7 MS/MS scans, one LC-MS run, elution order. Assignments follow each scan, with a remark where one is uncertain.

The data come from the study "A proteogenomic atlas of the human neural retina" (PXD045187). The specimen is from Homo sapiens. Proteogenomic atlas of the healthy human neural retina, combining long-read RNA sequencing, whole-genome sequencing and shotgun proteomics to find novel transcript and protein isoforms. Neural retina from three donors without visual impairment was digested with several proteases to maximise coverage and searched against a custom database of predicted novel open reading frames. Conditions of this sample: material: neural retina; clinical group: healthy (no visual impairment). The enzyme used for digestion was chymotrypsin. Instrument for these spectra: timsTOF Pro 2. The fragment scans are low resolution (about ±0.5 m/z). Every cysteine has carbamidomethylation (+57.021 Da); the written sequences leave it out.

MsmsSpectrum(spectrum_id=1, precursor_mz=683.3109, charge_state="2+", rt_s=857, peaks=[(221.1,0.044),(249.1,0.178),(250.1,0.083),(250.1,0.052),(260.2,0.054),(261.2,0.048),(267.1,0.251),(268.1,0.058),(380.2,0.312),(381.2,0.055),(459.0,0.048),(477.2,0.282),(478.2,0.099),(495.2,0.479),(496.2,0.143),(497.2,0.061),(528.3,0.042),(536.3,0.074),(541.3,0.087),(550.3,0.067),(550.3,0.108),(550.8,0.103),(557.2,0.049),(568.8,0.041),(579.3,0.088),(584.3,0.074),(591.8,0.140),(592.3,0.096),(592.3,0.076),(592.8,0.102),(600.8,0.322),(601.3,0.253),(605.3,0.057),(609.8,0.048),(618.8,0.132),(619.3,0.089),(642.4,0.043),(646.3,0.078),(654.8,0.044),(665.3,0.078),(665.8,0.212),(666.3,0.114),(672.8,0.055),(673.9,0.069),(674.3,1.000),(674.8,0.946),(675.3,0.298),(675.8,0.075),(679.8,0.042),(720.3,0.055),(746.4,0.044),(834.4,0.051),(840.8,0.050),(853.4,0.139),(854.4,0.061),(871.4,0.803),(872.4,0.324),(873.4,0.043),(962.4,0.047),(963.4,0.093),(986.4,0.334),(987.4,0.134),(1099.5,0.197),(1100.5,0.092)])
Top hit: EHLDPQNQHTF
Estimated probability: 99%
Lower-ranked matches: none found
Modified residues: none | Formula: C59H84N18O20 | Calculated mass: 1364.6109 Da | Precursor error: -2.7 ppm | Source protein: Nucleobindin-1 (NUCB1, Q02818) | Protein positions: 139-149
Annotation: b2-H2O or y2-H2O at 249.1, y2 or b2 at 267.1, b3 at 380.2, b3 13C at 381.2, b4-H2O at 477.2, b4-H2O 13C at 478.2, b4 at 495.2, b4 13C at 496.2, y9-H2O++ or b9-H2O++ at 541.3, y9++ or b9++ at 550.3, b5 at 592.3, b10++ at 600.8, y10++ at 618.8, y5 at 646.3, precursor-H2O++ at 674.3, b6 at 720.3, b7 at 834.4, y7-H2O at 853.4, y7 at 871.4, y7 13C at 872.4, b8 at 962.4, y8 at 986.4, y8 13C at 987.4, y9 or b9 at 1099.5

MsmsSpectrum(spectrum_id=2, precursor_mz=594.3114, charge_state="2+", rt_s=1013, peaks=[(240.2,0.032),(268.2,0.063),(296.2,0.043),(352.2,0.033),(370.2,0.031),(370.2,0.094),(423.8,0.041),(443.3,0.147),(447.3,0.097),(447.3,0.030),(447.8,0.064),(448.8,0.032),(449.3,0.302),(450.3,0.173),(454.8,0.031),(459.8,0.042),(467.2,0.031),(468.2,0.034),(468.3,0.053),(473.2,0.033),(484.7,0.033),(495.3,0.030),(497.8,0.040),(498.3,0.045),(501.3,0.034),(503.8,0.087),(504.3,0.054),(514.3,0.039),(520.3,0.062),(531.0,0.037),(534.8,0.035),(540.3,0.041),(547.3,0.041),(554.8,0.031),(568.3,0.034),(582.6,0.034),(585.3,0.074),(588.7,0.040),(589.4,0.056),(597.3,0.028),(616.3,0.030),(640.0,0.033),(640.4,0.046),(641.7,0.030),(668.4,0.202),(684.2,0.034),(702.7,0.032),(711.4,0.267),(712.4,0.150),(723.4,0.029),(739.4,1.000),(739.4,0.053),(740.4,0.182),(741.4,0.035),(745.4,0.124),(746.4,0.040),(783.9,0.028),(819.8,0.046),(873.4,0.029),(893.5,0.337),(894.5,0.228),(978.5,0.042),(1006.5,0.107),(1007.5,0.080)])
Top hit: SRAQPGAAPGIY
Estimated probability: 99%
Lower-ranked matches: none found
Modified residues: none | Formula: C52H82N16O16 | Calculated mass: 1186.6095 Da | Precursor error: -1.0 ppm | Source protein: RNA-binding protein 10 (RBM10, P98175) | Protein positions: 497-508
Annotation: y3 at 352.2, b8++ at 370.2, b4 at 443.3, b10++ at 447.3, y4 at 449.3, b11++ at 503.8, y5 at 520.3, b5 at 540.3, b6 at 597.3, a7 at 640.4, b7 at 668.4, a8 at 711.4, b8 at 739.4, y8 at 745.4, y8 13C at 746.4, y9 at 873.4, b10 at 893.5, b10 13C at 894.5, a11 at 978.5, b11 at 1006.5, b11 13C at 1007.5

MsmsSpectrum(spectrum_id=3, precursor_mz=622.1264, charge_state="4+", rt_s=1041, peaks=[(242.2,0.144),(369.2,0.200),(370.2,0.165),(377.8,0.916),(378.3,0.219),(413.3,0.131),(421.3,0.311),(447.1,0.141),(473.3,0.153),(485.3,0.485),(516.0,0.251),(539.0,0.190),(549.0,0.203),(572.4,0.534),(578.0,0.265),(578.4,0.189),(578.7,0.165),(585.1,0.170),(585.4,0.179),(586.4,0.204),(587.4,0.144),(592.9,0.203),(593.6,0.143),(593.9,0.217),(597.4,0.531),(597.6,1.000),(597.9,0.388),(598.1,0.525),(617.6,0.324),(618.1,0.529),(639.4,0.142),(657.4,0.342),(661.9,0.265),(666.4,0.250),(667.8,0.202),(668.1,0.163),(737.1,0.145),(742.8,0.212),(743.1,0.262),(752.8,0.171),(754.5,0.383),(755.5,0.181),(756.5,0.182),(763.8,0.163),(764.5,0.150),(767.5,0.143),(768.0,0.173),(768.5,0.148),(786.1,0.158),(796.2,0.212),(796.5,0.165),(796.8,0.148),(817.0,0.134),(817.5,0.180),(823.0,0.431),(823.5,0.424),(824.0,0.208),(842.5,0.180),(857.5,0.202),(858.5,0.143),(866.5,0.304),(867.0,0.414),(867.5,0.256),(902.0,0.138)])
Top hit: VPSEKKVAIIRTPPKSPATPKQL
Estimated probability: 99%
Lower-ranked matches: none found
Modified residues: none | Formula: C113H197N31O31 | Calculated mass: 2484.4792 Da | Precursor error: -1.1 ppm | Source protein: Microtubule-associated protein 2 (MAP2, P11137) | Protein positions: 1638-1660
Annotation: y2-H2O at 242.2, y7++ at 377.8, b4 at 413.3, y8++ at 421.3, y4 at 485.3, y5 at 586.4, precursor-H2O++++ at 617.6, y6-H2O at 639.4, y6 at 657.4, b12++ at 661.9, y7 at 754.5, y7 13C at 755.5, y14++ at 767.5, b7 at 768.5, b15++ at 823.0, b16++ at 866.5

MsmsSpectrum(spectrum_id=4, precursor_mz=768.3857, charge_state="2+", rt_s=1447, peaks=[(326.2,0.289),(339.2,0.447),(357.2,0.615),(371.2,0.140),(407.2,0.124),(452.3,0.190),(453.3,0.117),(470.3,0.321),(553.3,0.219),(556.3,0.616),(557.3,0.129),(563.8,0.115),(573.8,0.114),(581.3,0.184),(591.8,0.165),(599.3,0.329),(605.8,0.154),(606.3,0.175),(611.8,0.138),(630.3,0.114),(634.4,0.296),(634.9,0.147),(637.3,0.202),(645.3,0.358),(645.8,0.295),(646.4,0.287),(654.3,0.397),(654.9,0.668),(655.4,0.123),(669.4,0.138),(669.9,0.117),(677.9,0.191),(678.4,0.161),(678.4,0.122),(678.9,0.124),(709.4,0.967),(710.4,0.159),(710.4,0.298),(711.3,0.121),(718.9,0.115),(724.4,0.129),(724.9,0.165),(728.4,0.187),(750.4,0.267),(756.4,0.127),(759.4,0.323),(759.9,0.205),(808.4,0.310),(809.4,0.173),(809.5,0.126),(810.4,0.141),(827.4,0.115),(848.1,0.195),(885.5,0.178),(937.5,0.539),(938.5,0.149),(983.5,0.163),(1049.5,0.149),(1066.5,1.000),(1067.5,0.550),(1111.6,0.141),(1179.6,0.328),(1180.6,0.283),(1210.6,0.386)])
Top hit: EVQIEEVRQVGSY
Estimated probability: 99%
Lower-ranked matches: none found
Modified residues: none | Formula: C66H106N18O24 | Calculated mass: 1534.7627 Da | Precursor error: -3.8 ppm | Source protein: Interleukin enhancer-binding factor 2 (ILF2, Q12905) | Protein positions: 96-108
Annotation: y3 at 326.2, b3-H2O at 339.2, b3 at 357.2, y4-H2O at 407.2, b4-H2O at 452.3, b4 at 470.3, y5 at 553.3, b9++ at 556.3, b5-H2O at 581.3, b5 at 599.3, y11++ at 654.3, y6 at 709.4, b6 at 728.4, precursor-H2O++ at 759.4, y7 at 808.4, b7 at 827.4, y8 at 937.5, y8 13C at 938.5, b8 at 983.5, y9-NH3 at 1049.5, y9 at 1066.5, y9 13C at 1067.5, b9 at 1111.6, y10 at 1179.6, y10 13C at 1180.6, b10 at 1210.6

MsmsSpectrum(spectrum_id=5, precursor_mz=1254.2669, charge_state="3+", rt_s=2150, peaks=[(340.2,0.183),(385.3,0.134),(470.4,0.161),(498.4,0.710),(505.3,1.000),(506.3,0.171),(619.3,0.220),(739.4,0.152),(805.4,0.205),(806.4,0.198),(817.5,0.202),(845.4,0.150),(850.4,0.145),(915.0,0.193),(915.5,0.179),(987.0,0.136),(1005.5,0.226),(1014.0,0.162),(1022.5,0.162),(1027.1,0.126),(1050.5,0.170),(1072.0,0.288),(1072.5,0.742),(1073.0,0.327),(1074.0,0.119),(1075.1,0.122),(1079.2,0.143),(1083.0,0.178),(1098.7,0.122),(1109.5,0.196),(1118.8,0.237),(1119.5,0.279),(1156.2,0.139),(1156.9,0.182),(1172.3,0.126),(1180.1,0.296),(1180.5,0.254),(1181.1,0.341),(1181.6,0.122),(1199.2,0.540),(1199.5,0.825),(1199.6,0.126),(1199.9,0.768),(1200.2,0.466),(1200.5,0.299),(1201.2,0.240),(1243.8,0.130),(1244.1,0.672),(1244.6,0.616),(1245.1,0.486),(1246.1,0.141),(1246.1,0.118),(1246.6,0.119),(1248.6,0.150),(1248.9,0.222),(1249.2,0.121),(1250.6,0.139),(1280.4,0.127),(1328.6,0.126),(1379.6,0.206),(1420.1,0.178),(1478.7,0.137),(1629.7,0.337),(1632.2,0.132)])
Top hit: LLTGIPGSPEPEHGSVQESQVSEQPATEAGENPLEF
Estimated probability: 90%
Lower-ranked matches: none found
Modified residues: none | Formula: C162H250N42O61 | Calculated mass: 3759.7752 Da | Precursor error: +1.0 ppm | Source protein: Isoform 3 of UV excision repair protein RAD23 homolog A (RAD23A, P54725-3) | Protein positions: 198-233
Annotation: b4 at 385.3, a5 at 470.4, b5 at 498.4, y4 at 505.3, y4 13C at 506.3, y5 at 619.3, b8 at 739.4, y7 at 805.4, b17++ at 850.4, b18++ at 915.0, y9 at 1005.5, b20-NH3++ or b20-H2O++ at 1014.0, b20++ at 1022.5, b21++ at 1072.5, b23++ at 1180.1, b24++ at 1244.1, precursor-H2O+++ at 1248.6, b13 or b26++ at 1328.6, b29++ at 1478.7, y31++ at 1632.2

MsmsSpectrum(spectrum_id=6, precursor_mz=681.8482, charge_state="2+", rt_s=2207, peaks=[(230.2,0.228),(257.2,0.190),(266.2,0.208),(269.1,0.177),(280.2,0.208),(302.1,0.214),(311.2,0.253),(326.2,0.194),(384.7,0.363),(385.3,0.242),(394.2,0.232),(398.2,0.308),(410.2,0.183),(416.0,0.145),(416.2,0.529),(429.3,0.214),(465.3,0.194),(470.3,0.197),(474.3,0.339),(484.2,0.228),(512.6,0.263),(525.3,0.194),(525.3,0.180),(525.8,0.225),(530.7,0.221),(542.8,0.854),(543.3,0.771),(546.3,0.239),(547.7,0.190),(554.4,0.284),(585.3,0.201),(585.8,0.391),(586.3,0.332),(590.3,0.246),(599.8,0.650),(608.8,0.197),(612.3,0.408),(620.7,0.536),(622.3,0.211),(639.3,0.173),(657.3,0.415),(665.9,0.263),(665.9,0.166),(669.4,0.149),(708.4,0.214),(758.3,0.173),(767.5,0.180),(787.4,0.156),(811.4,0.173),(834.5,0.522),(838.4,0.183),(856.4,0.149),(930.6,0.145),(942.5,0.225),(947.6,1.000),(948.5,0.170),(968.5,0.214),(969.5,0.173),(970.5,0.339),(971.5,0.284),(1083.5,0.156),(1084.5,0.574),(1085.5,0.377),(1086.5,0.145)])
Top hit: NDGELQKAIDLF
Estimated probability: 99%
Lower-ranked matches: none found
Modified residues: none | Formula: C60H95N15O21 | Calculated mass: 1361.6827 Da | Precursor error: -0.6 ppm
Annotation: b2 at 230.2, b3-H2O at 269.1, y3 at 394.2, b4-H2O at 398.2, b4 at 416.2, y8++ at 474.3, b10++ at 542.8, b6-H2O at 639.3, b6 at 657.3, y7 at 834.5, b8-H2O at 838.4, b8 at 856.4, y8-NH3 at 930.6, y8 at 947.6, y8 13C at 948.5, b10 at 1084.5, b10 13C at 1085.5

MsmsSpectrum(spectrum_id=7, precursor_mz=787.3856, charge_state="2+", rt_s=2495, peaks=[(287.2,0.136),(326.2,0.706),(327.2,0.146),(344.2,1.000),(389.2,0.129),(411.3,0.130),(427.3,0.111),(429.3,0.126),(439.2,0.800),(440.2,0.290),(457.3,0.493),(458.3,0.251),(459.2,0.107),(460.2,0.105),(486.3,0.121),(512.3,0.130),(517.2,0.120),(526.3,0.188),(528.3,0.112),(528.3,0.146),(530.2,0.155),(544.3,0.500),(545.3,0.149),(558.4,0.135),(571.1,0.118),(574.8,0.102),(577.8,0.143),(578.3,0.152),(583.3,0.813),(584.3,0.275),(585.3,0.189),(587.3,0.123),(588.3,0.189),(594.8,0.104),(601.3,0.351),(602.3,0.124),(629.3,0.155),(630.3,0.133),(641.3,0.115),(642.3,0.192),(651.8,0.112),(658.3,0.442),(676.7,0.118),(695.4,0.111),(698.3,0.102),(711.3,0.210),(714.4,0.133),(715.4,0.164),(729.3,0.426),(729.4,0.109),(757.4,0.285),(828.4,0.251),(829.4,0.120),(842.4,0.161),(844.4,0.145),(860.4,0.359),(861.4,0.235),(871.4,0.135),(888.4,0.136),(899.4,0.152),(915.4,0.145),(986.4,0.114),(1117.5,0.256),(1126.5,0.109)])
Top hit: [+42.0106]-AETLSGLGDSGAAGAAAL
Estimated probability: 70%
Lower-ranked matches: SRRSGGGAGSNGSVLDP (10%)
Annotation for the first candidate: b3-H2O at 326.2, b3 at 344.2, a4 at 429.3, b4-H2O at 439.2, b4-H2O 13C at 440.2, b4 at 457.3, b5-H2O or y7-H2O at 526.3, y7 or b5 at 544.3, b6-H2O or y8-H2O at 583.3, y8 or b6 at 601.3, b7 at 714.4, y11-H2O at 842.4, y11 at 860.4, y11 13C at 861.4, y14 at 1117.5